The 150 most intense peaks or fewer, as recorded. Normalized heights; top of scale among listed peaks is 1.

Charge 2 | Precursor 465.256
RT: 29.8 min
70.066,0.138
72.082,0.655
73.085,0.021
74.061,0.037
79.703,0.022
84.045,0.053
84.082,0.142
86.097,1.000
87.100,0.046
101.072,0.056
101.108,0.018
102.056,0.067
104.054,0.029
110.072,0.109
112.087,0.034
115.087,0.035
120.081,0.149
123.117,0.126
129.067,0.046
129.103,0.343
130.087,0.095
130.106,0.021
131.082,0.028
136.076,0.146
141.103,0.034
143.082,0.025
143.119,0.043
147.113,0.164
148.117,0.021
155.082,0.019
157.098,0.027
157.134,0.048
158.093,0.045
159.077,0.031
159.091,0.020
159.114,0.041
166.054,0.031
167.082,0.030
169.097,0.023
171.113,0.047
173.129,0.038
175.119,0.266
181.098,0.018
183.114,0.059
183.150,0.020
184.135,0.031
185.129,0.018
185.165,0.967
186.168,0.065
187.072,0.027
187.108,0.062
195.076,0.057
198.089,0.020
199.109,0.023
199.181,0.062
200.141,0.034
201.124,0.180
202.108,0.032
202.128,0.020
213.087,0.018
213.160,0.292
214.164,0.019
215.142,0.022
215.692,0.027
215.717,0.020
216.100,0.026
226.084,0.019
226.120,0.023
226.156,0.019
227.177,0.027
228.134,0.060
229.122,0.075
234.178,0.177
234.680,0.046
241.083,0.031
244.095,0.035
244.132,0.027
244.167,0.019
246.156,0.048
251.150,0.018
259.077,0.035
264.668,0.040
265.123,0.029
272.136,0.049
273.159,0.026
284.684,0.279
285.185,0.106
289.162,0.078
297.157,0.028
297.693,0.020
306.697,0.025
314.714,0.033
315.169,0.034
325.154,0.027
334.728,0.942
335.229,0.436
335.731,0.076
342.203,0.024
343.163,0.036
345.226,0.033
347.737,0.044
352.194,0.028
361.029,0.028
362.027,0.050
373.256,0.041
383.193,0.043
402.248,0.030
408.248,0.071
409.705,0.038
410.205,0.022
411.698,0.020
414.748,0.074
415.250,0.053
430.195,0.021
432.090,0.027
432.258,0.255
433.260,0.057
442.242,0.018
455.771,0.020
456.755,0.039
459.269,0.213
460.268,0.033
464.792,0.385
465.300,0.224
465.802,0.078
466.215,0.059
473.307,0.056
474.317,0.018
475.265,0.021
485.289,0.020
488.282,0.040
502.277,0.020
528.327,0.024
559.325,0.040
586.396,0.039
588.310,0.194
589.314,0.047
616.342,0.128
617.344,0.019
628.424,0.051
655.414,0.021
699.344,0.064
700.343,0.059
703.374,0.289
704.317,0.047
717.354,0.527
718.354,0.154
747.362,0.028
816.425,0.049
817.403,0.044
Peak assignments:
72.08,V immonium
73.09,V immonium 13C
84.05,E-H2O immonium
86.10,L/I immonium
87.10,L/I immonium 13C
102.06,E immonium
112.09,R-NH3 immonium
143.12,internal GI-CO
158.09,y1-NH3
159.08,internal EG-CO
171.11,internal GI
175.12,y1
185.17,a2
186.17,a2 13C
187.07,internal EG
200.14,internal IN-CO
213.16,b2
214.16,b2 13C
228.13,internal IN
272.14,y2-NH3
289.16,y2
342.20,b3
402.25,y3
442.24,y4-NH3
459.27,y4
460.27,y4 13C
588.31,y5
589.31,y5 13C
699.34,y6-H2O
700.34,y6-H2O 13C
717.35,y6
718.35,y6 13C
816.43,y7
Assignment: LVEEGINR (prob. 99%)
Modified residues: none; Chemical formula: C39H68N12O14; Cleavages seen: 7 of 7; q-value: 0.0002

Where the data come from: Enzymatic digestion was performed using trypsin. Instrument: Q Exactive HF-X; fragmentation: HCD.